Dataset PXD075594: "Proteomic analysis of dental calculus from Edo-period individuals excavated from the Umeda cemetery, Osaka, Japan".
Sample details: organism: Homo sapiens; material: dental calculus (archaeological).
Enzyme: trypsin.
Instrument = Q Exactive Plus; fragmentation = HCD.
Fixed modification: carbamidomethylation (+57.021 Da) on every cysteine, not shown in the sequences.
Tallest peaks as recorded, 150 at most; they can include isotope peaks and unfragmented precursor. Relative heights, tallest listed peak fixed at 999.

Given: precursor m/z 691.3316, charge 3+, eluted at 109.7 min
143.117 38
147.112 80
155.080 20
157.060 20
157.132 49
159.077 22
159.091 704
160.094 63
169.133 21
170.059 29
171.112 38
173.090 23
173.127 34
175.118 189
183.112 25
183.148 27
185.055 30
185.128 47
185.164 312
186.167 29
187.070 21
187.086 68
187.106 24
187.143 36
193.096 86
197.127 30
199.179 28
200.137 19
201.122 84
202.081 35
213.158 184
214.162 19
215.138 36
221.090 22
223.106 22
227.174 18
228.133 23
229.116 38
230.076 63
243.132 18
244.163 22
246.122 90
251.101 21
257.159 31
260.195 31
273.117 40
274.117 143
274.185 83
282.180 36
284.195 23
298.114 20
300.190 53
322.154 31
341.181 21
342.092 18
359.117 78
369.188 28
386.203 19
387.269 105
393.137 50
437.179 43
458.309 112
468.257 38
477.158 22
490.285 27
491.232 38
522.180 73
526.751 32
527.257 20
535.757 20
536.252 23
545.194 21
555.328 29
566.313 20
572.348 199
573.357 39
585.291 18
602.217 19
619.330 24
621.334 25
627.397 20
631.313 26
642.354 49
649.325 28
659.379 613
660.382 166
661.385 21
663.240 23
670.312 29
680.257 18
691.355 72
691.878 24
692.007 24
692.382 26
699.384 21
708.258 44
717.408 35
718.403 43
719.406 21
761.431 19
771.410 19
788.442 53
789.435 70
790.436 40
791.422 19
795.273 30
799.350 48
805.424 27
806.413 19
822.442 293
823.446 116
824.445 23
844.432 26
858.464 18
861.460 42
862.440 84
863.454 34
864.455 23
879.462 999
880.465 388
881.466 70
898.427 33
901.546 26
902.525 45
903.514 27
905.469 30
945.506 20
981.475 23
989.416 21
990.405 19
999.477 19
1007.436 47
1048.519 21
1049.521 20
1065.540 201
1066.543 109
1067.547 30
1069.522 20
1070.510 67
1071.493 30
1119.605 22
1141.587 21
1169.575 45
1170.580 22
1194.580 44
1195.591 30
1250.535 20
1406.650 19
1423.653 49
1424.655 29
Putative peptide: VLSWYDNEWGYSNALVR (99%)
Error: -3.4 ppm | Explained intensity: 73% | Cleavages seen: 13 of 16
Peak labels: 175.118 y(1) | 274.185 y(2) | 387.269 y(3) | 458.309 y(4) | 572.348 y(5) | 659.379 y(6) | 822.442 y(7) | 879.462 y(8) | 1065.540 y(9) | 1194.580 y(10) | 1423.653 y(12) | 213.158 b(2) | 300.190 b(3) | 649.325 b(5) | 1007.436 b(8) | 1250.535 b(10) | 257.159 y(2)-17 | 642.354 y(6)-17 | 861.460 y(8)-18 | 862.440 y(8)-17 | 1048.519 y(9)-17 | 282.180 b(3)-18 | 468.257 b(4)-18 | 631.313 b(5)-18 | 990.405 b(8)-17 | 185.164 a(2) | 621.334 a(5) | 157.132 int. AL-28 | 173.127 int. LS-28 | 183.112 int. LS-18 | 185.128 int. AL | 193.096 int. GY-28 | 201.122 int. LS | 202.081 int. SN | 221.090 int. GY | 223.106 int. YS-28 | 230.076 int. DN | 246.122 int. SW-28 | 251.101 int. YS | 273.117 int. SNA | 274.117 int. SW | 284.195 int. ALV | 359.117 int. DNE | 386.203 int. SNAL | 393.137 int. YDN | 437.179 int. SWY | 522.180 int. YDNE | 545.194 int. DNEW | 159.091 imm W | 160.094 imm W 13C | 186.167 a(2) 13C | 214.162 b(2) 13C | 660.382 y(6) 13C | 661.385 y(6) 13C2 | 823.446 y(7) 13C | 824.445 y(7) 13C2 | 880.465 y(8) 13C | 881.466 y(8) 13C2 | 1049.521 y(9)-17 13C | 1066.543 y(9) 13C | 1067.547 y(9) 13C2 | 1195.591 y(10) 13C | 1424.655 y(12) 13C